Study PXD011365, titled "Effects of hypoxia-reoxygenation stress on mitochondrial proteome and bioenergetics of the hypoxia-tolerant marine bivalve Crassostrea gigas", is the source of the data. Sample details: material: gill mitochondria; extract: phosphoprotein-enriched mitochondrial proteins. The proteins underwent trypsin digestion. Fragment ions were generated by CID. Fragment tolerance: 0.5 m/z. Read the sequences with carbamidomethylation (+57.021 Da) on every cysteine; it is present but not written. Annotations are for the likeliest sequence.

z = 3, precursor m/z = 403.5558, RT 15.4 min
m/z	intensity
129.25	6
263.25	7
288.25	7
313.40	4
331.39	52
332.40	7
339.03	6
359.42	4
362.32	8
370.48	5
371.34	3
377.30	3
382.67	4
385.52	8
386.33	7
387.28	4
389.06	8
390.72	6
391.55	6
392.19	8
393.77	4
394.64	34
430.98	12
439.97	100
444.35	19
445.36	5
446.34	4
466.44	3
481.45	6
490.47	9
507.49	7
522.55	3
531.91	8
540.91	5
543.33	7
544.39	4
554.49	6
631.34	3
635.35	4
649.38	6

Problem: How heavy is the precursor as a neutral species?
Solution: 1207.646 Da, where the mass equals 3 times (m/z − 1.00728).

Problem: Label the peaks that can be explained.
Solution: 331.39 is y3, 430.98 is b7-H2O²⁺, 439.97 is b7²⁺, 490.47 is y8²⁺, 531.91 is b9²⁺, 554.49 is y9²⁺, 635.35 is b5

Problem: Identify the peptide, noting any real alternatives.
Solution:
1) TKEYLKDPSK - 0.99

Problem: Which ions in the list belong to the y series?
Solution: y3, y8 and y9.

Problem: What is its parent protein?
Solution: 60S acidic ribosomal protein P0 (CGI_10010682, K1QWX2), residues 265 to 274; the same sequence is also encoded elsewhere (other genes: 1).

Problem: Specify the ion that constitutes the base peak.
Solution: The signal at m/z 439.97 corresponds to b7²⁺, namely the first 7 residues (TKEYLKD), charge 2+.